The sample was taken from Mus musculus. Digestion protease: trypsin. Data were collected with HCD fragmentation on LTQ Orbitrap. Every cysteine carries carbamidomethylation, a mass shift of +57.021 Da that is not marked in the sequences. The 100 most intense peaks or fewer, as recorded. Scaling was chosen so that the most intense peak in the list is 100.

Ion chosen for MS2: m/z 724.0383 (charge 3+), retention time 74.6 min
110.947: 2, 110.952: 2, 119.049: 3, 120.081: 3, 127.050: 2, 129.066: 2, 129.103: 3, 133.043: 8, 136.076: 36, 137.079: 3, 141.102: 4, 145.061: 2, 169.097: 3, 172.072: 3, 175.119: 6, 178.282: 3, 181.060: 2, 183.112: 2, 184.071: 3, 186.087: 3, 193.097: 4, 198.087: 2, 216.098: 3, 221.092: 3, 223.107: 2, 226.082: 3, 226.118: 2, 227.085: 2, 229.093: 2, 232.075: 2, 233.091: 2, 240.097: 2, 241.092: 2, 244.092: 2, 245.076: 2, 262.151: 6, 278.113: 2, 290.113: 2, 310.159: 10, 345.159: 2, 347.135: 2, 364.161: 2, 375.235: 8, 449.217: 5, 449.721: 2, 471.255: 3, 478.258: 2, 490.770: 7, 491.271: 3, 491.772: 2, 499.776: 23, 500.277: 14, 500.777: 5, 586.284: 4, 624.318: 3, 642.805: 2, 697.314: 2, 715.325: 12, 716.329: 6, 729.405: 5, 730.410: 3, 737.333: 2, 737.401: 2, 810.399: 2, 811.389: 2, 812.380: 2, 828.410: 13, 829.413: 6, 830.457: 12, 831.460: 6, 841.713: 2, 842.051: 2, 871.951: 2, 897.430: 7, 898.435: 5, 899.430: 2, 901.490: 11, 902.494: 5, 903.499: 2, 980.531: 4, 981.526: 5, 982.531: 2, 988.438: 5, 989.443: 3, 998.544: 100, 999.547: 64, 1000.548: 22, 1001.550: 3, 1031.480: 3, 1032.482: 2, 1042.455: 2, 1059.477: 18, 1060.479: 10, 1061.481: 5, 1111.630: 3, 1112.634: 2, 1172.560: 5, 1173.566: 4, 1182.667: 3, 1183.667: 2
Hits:
1. KNEVDEICALPATK[Biotin]ISR (0.90)
Elemental formula: C92H156N26O30S2 | Calculated monoisotopic mass: 2169.0922 Da | Precursor error: +0.4 ppm | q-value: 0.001 | Observed mass: 2169.093 Da
Peak annotations: 175.119 = y1 +R, 262.151 = y2 +S, 375.235 = y3 +I, 729.405 = y4 +K[Biotin], 830.457 = y5 +T, 901.490 = y6 +A, 998.544 = y7 +P, 499.776 = y7²⁺, 1111.630 = y8 +L, 1182.667 = y9 +A, 471.255 = b4, 586.284 = b5 +D, 715.325 = b6 +E, 828.410 = b7 +I, 988.438 = b8 +C, 1059.477 = b9 +A, 1172.560 = b10 +L, 980.531 = y7-H2O, 981.526 = y7-NH3, 490.770 = y7-H2O²⁺, 226.118 = b2-NH3, 697.314 = b6-H2O, 810.399 = b7-H2O, 811.389 = b7-NH3, 1042.455 = b9-NH3, 1031.480 = a9, 141.102 = internal PA-CO, 169.097 = internal PA, 216.098 = internal NE-CO, 226.082 = internal NE-H2O, 232.075 = internal CA, 244.092 = internal NE, 245.076 = internal DE, 345.159 = internal ICA, 624.318 = internal PATK[Biotin], 737.401 = internal PATK[Biotin]I, 133.043 = immonium C(cam), 491.271 = y7-H2O²⁺ 13C, 491.772 = y7-H2O²⁺ 13C2, 500.277 = y7²⁺ 13C, 500.777 = y7²⁺ 13C2, 716.329 = b6 13C, 730.410 = y4 13C, 829.413 = b7 13C, 831.460 = y5 13C, 902.494 = y6 13C, 903.499 = y6 13C2, 982.531 = y7-NH3 13C, 989.443 = b8 13C, 999.547 = y7 13C, 1000.548 = y7 13C2, 1001.550 = y7 13C3, 1032.482 = a9 13C, 1060.479 = b9 13C, 1061.481 = b9 13C2, 1112.634 = y8 13C, 1173.566 = b10 13C, 1183.667 = y9 13C